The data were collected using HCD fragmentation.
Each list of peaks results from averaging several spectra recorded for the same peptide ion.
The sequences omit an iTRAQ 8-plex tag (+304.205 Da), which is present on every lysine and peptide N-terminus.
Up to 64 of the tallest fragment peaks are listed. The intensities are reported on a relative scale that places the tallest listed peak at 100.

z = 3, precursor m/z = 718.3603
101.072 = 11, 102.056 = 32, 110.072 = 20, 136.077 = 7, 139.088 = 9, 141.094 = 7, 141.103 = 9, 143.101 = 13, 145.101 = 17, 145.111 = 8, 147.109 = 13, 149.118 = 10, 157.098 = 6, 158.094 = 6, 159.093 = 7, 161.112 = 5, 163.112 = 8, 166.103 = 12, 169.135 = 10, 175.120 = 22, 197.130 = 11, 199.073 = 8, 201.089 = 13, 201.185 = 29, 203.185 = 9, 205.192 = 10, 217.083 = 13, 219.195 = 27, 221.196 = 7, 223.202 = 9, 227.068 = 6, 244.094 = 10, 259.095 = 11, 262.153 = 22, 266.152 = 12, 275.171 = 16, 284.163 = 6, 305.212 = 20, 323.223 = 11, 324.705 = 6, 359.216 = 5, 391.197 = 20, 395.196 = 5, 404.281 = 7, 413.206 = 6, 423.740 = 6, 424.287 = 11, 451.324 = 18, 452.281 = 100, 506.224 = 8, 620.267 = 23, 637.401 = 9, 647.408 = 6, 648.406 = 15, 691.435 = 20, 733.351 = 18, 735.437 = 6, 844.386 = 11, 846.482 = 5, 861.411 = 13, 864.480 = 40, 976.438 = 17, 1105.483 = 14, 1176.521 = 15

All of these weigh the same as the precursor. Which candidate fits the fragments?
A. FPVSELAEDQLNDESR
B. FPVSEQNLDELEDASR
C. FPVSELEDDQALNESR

A, i.e. FPVSELAEDQLNDESR. The matched b and y ions number 14 for A, 6 for B and 8 for C.

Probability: 99%
Peaks accounted for: imm Q at 101.07 | imm E at 102.06 | y1-17 at 158.09 | internal PV-28 at 169.14 | y1 at 175.12 | internal PV at 197.13 | internal SE-18 at 199.07 | internal AE at 201.09 | internal SE at 217.08 | internal DQ at 244.09 | y2 at 262.15 | internal PVS-18 at 266.15 | internal PVS at 284.16 | tag ion at 305.21 | y3 at 391.20 | internal PVSE at 413.21 | a1 at 424.29 | b1 at 452.28 | y4 at 506.22 | y5 at 620.27 | b3 at 648.41 | y6 at 733.35 | b4 at 735.44 | y7-17 at 844.39 | y7 at 861.41 | b5 at 864.48 | y8 at 976.44 | y9 at 1105.48 | y10 at 1176.52